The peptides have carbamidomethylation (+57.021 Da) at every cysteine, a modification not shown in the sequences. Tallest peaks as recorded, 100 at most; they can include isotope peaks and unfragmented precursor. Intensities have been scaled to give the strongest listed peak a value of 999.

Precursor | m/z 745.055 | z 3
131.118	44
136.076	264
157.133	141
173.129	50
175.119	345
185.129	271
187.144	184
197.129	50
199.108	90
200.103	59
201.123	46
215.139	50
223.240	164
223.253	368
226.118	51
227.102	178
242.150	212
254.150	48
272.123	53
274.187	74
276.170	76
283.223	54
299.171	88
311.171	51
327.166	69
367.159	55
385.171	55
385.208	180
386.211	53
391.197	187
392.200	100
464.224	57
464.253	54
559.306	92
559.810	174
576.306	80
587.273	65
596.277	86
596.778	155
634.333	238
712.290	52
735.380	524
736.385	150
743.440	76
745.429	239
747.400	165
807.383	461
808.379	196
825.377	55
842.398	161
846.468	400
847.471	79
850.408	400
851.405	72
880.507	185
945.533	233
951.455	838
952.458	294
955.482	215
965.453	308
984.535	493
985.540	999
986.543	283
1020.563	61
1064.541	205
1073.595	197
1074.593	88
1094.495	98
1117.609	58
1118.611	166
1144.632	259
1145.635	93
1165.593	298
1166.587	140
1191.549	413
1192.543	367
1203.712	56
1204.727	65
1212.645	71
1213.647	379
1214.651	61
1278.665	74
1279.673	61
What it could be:
* IQADKDNGIITITDTGIGMTR (very strong, 99%)
Chemical formula: C93H161N27O34S; Monoisotopic mass: 2232.1420 Da; Share of listed intensity explained: 31%; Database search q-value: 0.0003; Residues the ladder does not order: I1-Q2, A3-G8, G16-I17, G18-M19
Fragment assignments: [(175.119, "y1 +R"), (276.170, "y2 +T"), (464.224, "y4 +GM"), (634.333, "y6 +GI"), (735.380, "y7 +T"), (850.408, "y8 +D"), (951.455, "y9 +T"), (1064.541, "y10 +I"), (1165.593, "y11 +T"), (1278.665, "y12 +I"), (242.150, "b2 +IQ"), (842.398, "b8"), (955.482, "b9 +I"), (559.306, "y5-H2O"), (327.166, "b6-H2O²⁺"), (825.377, "b8-NH3"), (576.306, "b11-H2O²⁺"), (736.385, "y7 13C"), (851.405, "y8 13C"), (952.458, "y9 13C"), (1166.587, "y11 13C"), (1279.673, "y12 13C")]

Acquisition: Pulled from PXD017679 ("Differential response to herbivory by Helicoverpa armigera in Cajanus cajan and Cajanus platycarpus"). Material from Cajanus cajan was analysed. Sample conditions: material: leaf. Digestion of the proteins employed trypsin. These spectra were measured on Q Exactive HF.